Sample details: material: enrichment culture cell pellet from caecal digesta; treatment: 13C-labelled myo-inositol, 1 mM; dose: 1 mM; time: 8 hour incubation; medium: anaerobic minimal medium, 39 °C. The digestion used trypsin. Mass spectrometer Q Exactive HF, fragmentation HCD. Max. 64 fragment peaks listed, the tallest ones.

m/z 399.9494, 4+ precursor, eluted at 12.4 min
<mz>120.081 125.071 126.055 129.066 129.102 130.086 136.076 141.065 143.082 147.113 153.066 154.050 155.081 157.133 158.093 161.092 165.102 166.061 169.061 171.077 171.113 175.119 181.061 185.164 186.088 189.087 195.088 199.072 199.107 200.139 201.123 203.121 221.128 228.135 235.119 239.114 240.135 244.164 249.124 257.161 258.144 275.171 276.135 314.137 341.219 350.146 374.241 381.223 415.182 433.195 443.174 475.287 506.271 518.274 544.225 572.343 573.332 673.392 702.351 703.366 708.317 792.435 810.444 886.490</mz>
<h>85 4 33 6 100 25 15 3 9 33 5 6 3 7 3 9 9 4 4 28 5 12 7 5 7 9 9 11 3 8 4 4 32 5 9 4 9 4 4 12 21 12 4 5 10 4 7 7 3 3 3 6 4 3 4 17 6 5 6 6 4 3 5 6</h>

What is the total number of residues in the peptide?
Residue count: 14.

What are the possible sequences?
- ESTFQGHHTPTVQK | 0.99

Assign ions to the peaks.
120.081: imm(F); 129.102: y1-H2O; 130.086: y1-NH3; 147.113: y1; 189.087: a2; 199.072: b2-H2O; 257.161: y2-H2O; 258.144: y2-NH3; 275.171: y2; 374.241: y3; 433.195: int(GHHT); 475.287: y4; 572.343: y5; 673.392: y6; 792.435: y7-H2O; 810.444: y7